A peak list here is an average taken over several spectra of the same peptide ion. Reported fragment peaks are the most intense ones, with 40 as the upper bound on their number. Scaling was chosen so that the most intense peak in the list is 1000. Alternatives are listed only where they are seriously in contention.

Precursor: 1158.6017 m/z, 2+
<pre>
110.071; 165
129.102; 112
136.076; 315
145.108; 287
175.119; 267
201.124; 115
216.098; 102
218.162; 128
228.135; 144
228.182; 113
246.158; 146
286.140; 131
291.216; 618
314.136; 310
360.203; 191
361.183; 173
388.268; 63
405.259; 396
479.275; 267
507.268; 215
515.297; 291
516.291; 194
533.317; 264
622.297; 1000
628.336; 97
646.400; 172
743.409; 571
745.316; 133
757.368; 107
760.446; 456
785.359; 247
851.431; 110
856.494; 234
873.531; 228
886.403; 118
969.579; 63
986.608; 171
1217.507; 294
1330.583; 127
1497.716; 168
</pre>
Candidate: (+144.10)-TNFDYTTDDILINLQNK(+144.10)
Reliability: 99%
Monoisotopic mass: 2315.1889 Da
Matched intensity: 75%
Bond coverage: 14 of 16
Marked peaks:
<pre>
110.071; 165 <?>
129.102; 112 <?>
136.076; 315 <Y immonium>
145.108; 287 <tag ion>
175.119; 267 <?>
201.124; 115 <?>
216.098; 102 <?>
218.162; 128 <a1>
228.135; 144 <internal-IN>
228.182; 113 <?>
246.158; 146 <b1>
286.140; 131 <?>
291.216; 618 <y1>
314.136; 310 <?>
360.203; 191 <b2>
361.183; 173 <?>
388.268; 63 <?>
405.259; 396 <y2>
479.275; 267 <a3>
507.268; 215 <b3>
515.297; 291 <?>
516.291; 194 <y3-NH3>
533.317; 264 <y3>
622.297; 1000 <b4>
628.336; 97 <?>
646.400; 172 <y4>
743.409; 571 <y5-NH3>
745.316; 133 <?>
757.368; 107 <a5>
760.446; 456 <y5>
785.359; 247 <b5>
851.431; 110 <?>
856.494; 234 <y6-NH3>
873.531; 228 <y6>
886.403; 118 <b6>
969.579; 63 <y7-NH3>
986.608; 171 <y7>
1217.507; 294 <b9>
1330.583; 127 <b10>
1497.716; 168 <?>
</pre>

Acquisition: Derived from Plasmodium falciparum. Fragmentation by HCD.